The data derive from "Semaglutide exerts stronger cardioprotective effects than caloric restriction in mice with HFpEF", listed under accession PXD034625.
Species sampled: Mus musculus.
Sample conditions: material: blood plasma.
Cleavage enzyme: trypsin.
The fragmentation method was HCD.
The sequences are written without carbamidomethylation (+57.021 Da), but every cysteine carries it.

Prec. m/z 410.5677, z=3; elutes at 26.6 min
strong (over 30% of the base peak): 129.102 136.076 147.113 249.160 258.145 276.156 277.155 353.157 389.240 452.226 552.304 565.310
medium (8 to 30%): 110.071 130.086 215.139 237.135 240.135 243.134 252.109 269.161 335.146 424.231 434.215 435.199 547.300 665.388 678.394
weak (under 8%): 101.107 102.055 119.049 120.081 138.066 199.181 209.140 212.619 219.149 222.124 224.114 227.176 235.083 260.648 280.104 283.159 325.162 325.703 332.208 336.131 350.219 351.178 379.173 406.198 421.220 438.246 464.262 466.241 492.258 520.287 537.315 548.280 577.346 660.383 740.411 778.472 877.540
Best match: TNHVLIYIEK 99%
PTMs: none
Explained intensity: 89%
Backbone bonds with an ion: 7 of 9
Source protein: Pregnancy zone protein (Pzp, Q61838)
Protein positions: 1431-1440
Observed mass: 1228.681 Da
Order taken from the database: T1-H3
Identified fragments: 147.113 (y1), 276.156 (y2), 389.240 (y3), 552.304 (y4), 665.388 (y5), 778.472 (y6), 877.540 (y7), 353.157 (b3), 452.226 (b4), 565.310 (b5), 283.159 (b5^2+), 678.394 (b6), 129.102 (y1-18), 130.086 (y1-17), 258.145 (y2-18), 335.146 (b3-18), 336.131 (b3-17), 434.215 (b4-18), 435.199 (b4-17), 547.300 (b5-18), 548.280 (b5-17), 660.383 (b6-18), 325.162 (a3), 424.231 (a4), 537.315 (a5), 199.181 (internal LI-28), 209.140 (internal HV-28), 215.139 (internal IE-28), 224.114 (internal NH-28), 227.176 (internal LI), 237.135 (internal HV), 243.134 (internal IE), 249.160 (internal IY-28), 252.109 (internal NH), 277.155 (internal IY), 350.219 (internal HVL), 351.178 (internal NHV), 406.198 (internal YIE), 464.262 (internal NHVL), 101.107 (imm(K)), 102.055 (imm(E)), 110.071 (imm(H)), 136.076 (imm(Y))